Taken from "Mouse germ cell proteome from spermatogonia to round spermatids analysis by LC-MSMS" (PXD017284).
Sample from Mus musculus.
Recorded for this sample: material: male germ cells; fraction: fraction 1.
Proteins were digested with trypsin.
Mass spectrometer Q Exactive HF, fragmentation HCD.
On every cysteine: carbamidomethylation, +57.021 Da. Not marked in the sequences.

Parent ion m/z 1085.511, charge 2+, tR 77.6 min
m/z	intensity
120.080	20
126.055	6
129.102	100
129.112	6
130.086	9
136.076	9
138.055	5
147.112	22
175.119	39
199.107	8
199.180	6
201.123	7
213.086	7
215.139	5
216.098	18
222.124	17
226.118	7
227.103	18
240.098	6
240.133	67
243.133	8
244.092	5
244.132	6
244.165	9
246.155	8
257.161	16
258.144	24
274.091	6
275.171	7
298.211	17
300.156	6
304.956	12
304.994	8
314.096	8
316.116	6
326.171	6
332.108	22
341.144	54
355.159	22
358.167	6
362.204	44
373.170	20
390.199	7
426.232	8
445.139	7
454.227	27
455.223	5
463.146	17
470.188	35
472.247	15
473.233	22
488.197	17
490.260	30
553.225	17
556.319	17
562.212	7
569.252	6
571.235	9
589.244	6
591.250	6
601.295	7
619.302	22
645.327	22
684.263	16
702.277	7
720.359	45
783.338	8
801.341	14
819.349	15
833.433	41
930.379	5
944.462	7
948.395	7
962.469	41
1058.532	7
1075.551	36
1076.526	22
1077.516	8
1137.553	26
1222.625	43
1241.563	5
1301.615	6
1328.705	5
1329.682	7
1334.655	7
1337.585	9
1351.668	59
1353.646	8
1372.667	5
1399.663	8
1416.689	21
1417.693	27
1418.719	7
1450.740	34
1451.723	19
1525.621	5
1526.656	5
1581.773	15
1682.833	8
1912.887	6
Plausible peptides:
1. EKDDTMVEFLELTEQSQK [0.99]
Mods: none
Share of listed intensity explained: 59%
Backbone bonds with an ion: 15 of 17
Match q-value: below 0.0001
Protein: A-kinase anchor protein 9 (Akap9, Q70FJ1)
Organism: Mus musculus
What each peak is: 147.112 [y_1]; 275.171 [y_2]; 362.204 [y_3]; 490.260 [y_4]; 619.302 [y_5]; 833.433 [y_7]; 962.469 [y_8]; 1075.551 [y_9]; 1222.625 [y_10]; 1351.668 [y_11]; 1450.740 [y_12]; 1581.773 [y_13]; 1682.833 [y_14]; 1912.887 [y_16]; 258.144 [b_2]; 373.170 [b_3]; 488.197 [b_4]; 589.244 [b_5]; 819.349 [b_7]; 948.395 [b_8]; 1337.585 [b_11]; 129.102 [y_1-H2O]; 130.086 [y_1-NH3]; 257.161 [y_2-H2O]; 472.247 [y_4-H2O]; 473.233 [y_4-NH3]; 601.295 [y_5-H2O]; 944.462 [y_8-H2O]; 1058.532 [y_9-NH3]; 1334.655 [y_11-NH3]; 240.133 [b_2-H2O]; 355.159 [b_3-H2O]; 470.188 [b_4-H2O]; 571.235 [b_5-H2O]; 702.277 [b_6-H2O]; 801.341 [b_7-H2O]; 930.379 [b_8-H2O]; 215.139 [internal-LT]; 216.098 [internal-QS]; 243.133 [internal-LE]; 314.096 [internal-DDT-H2O]; 332.108 [internal-DDT]; 390.199 [internal-EFL]; 463.146 [internal-DDTM]; 120.080 [F immonium]